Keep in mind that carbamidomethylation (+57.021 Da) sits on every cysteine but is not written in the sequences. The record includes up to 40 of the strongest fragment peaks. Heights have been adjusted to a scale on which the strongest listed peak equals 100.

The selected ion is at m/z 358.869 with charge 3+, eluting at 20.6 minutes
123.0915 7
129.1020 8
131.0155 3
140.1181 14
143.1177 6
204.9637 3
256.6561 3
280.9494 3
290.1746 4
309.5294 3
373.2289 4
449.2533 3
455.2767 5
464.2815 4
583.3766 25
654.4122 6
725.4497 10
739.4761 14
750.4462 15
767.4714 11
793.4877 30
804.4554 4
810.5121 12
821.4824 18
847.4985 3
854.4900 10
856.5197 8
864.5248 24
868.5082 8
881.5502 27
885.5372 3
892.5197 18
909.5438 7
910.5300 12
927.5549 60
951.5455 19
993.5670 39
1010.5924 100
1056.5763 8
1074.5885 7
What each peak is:
256.6561	b4++
767.4714	b6
909.5438	b8
455.2767	b8++
854.4900	y8-CH4SO
750.4462	b6-NH3
821.4824	b7-NH3
892.5197	b8-NH3
739.4761	a6
881.5502	a8
1074.5885	prec
Leading candidate: RAQRVRAAM(ox)
Estimated probability: 90%
Modified residues: oxidation on M9; Formula: C42H79N19O12S; Monoisotopic mass: 1073.5876 Da; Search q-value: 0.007; Residues the ladder does not order: R1-R4, V5-R6

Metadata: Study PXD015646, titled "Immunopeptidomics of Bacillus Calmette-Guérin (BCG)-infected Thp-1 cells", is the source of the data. Measurement was carried out with no protease digestion. The instrument in this experiment was Orbitrap Fusion Lumos.